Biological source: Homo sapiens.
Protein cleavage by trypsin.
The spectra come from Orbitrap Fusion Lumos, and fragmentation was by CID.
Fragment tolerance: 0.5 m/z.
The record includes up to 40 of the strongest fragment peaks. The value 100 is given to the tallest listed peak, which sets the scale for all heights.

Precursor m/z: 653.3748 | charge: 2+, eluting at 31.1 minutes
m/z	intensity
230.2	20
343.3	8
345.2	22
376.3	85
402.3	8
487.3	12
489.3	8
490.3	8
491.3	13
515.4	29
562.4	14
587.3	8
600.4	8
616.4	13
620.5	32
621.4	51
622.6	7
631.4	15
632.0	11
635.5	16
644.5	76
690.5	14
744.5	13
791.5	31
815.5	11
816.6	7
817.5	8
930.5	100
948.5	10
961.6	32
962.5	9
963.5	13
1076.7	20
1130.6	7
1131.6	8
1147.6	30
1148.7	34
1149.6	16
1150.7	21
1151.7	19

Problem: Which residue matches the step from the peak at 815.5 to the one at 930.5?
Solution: With a residue mass of 115.0, aspartate (D) matches the gap of 115.0.

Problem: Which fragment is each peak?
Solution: 345.2 is b1 | 376.3 is y1 | 402.3 is b2 | 487.3 is a3 | 491.3 is y2 | 515.4 is b3 | 562.4 is y3 | 616.4 is b4 | 644.5 is prec-H2O(2+) | 690.5 is y4 | 744.5 is b5 | 791.5 is y5 | 815.5 is b6 | 816.6 is b6 iso1 | 930.5 is b7 | 961.6 is y7 | 962.5 is y7 iso1

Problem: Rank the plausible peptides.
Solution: [TMT6plex]-DGLTQADK[TMT6plex]
Reliability: 99%
Alternative assignments: none in contention

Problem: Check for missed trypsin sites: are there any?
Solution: Count: 0.

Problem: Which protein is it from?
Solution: RNA polymerase II elongation factor ELL (ELL, P55199), residues 232 to 239.

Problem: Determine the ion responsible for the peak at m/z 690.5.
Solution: The peak at m/z 690.5 belongs to y4, i.e. the last 4 residues (QADK), charge 1+.

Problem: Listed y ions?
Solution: y1, y2, y3, y4, y5 and y7.